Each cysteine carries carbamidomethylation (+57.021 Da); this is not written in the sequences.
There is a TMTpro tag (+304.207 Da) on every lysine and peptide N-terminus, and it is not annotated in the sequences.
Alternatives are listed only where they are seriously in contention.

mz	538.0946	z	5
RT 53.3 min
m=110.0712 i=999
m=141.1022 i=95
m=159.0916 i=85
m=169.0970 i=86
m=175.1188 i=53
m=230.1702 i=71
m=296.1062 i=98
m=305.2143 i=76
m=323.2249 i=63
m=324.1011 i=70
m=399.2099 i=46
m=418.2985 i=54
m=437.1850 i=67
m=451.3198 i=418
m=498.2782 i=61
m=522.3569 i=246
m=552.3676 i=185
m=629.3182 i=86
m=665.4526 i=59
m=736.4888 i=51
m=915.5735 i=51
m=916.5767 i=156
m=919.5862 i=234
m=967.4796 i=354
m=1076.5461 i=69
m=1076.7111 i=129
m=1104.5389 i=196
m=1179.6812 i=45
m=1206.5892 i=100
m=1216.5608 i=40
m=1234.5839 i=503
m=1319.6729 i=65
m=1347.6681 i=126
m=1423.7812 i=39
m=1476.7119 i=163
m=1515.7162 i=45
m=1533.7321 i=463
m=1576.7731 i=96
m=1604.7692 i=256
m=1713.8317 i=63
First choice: DRFEDHEIEGAHLPALTK (confidence 0.90)
Mods: only the fixed ones
Calculated mass: 2685.4372 Da
Share of listed intensity explained: 40%
Measured neutral mass: 2685.437 Da
Assigned peaks:
mz,ion
451.3198,y1 +K
552.3676,y2 +T
665.4526,y3 +L
736.4888,y4 +A
967.4796,b5
1104.5389,b6 +H
1216.5608,b7-17
1515.7162,b10-17
1076.5461,a6
110.0712,imm H
305.2143,cleaved tag

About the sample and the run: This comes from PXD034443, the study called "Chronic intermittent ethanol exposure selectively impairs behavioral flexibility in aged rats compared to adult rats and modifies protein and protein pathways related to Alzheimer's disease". Species: Rattus norvegicus. Sample conditions: material: hippocampus; time: young adult (8 weeks old at start); tmt mix: ethanol gavage and water gavage rats; fraction: 19. Proteins were subjected to digestion with trypsin. MS used: Q Exactive HF.